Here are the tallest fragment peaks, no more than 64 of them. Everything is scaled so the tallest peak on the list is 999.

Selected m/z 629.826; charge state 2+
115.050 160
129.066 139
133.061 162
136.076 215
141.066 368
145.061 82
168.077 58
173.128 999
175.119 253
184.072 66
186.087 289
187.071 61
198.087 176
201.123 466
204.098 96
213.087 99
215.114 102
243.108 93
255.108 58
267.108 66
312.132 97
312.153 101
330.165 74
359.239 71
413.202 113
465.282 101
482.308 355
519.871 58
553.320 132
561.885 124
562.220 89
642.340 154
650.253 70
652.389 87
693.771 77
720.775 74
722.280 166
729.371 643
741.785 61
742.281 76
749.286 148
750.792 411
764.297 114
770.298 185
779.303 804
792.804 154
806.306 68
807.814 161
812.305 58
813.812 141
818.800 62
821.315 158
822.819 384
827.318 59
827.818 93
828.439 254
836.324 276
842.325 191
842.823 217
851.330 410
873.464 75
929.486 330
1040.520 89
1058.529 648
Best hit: TVETVSC(cam)PPIR - 99%
Elemental formula: C53H91N15O18S | Explained intensity: 37% | Bond coverage: 7 of 10 | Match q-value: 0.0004 | Protein match: Uncharacterized protein (A0A0F7SIW1) | Species: Phaffia rhodozyma | Observed mass: 1257.637 Da | Residues the ladder does not order: T1-V2, P8-I10
Marked peaks: 173.128 is a2; 175.119 is y1; 201.123 is b2; 312.153 is b3-H2O; 330.165 is b3; 413.202 is b4-H2O; 465.282 is y4-NH3; 482.308 is y4; 642.340 is y5; 729.371 is y6; 828.439 is y7; 929.486 is y8; 1040.520 is y9-H2O; 1058.529 is y9

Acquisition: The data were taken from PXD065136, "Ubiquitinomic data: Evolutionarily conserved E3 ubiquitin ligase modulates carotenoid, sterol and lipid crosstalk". This sample is of Phaffia rhodozyma origin. Conditions of this sample: strain: CBS 6938; genotype: wild type; material: cells; time: 12 h culture; extract: K-ε-GG ubiquitin remnant peptide enrichment. Proteins were subjected to digestion with trypsin. Instrument: Q Exactive HF-X, HCD.